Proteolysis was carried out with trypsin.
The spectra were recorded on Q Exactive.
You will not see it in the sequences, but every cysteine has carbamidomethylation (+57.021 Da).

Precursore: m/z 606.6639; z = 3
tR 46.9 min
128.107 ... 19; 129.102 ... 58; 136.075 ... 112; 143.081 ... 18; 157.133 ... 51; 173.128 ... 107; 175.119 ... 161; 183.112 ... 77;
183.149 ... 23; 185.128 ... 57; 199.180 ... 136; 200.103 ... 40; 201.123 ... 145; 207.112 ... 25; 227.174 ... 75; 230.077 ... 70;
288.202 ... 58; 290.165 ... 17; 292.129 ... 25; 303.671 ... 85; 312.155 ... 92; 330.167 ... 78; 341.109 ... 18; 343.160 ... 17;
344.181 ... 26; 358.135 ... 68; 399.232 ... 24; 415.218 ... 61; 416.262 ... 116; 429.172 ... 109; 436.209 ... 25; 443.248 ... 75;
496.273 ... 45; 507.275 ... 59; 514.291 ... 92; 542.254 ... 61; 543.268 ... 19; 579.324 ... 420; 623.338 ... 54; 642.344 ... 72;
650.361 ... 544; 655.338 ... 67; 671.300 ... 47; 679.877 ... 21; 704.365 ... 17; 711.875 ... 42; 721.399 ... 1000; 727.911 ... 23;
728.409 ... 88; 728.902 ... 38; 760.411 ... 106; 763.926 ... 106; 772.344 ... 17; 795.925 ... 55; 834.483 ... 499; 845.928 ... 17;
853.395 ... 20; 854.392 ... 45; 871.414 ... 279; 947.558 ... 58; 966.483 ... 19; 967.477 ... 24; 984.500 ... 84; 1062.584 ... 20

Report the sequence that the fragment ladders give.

The precursor, m/z 606.6639 with charge state 3+, has neutral mass 1816.970 Da.

Reading from the C-terminal end, the y series starts at water plus a proton (19.018):
y1 175.119: +156.101 = R
y2 288.202: +113.083 = L/I
y3 416.262: +128.060 = Q
y4 579.324: +163.062 = Y
y5 650.361: +71.037 = A
y6 721.399: +71.038 = A
y7 834.483: +113.084 = L/I
y8 947.558: +113.075 = L/I
y9 1062.584: +115.026 = D
Last y ion to MH+: 755.39 = a gap of unknown composition

b ladder, read from the N-terminal end, beginning with a proton (1.007):
b2 201.123: +200.116 = tentatively L/I + S, or T + V, order unknown
b3 330.167: +129.044 = E
b4 443.248: +113.081 = L/I
b5 514.291: +71.043 = A
b6 642.344: +128.053 = Q
b8 871.414: +229.070 = tentatively D + N, order unknown
b9 984.500: +113.086 = L/I

Between the cleavages of b 642.344 and y 1062.584, by the precursor mass: 114.06 = N

That gives [200.116]ELAQNDLLAAYQLR; these steps do not settle the rest. Mass does not tell L from I, so L stands for either.

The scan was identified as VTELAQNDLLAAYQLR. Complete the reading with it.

200.116 Da is VT, whose residues add up to 200.116.
Whole peptide: calculated 1816.968 Da, measured 1816.970.

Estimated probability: 99%
Annotated peaks: y6 at 721.399; y5 at 650.361; y7 at 834.483; y4 at 579.324; b8 at 871.414; y1 at 175.119; b2 at 201.123; int(LL-28) at 199.180; y3 at 416.262; imm. Y at 136.075; int(AQND) at 429.172; a2 at 173.128; b3-18 at 312.155; b5 at 514.291; b9 at 984.500; b3 at 330.167; b2-18 at 183.112; int(LL) at 227.174; b4 at 443.248; b6 at 642.344; int(ND) at 230.077; int(QND) at 358.135; int(TELA) at 415.218; y2 at 288.202; y8 at 947.558; int(LA) at 185.128; int(LA-28) at 157.133; b8-17 at 854.392; b5-18 at 496.273; int(AQ) at 200.103; int(TEL) at 344.181; int(YQ) at 292.129; b9-17 at 967.477; y3-17 at 399.232; b8-18 at 853.395; y9 at 1062.584; b9-18 at 966.483; int(AA) at 143.081; y4^2 at 290.165; int(NDL) at 343.160; y6-17 at 704.365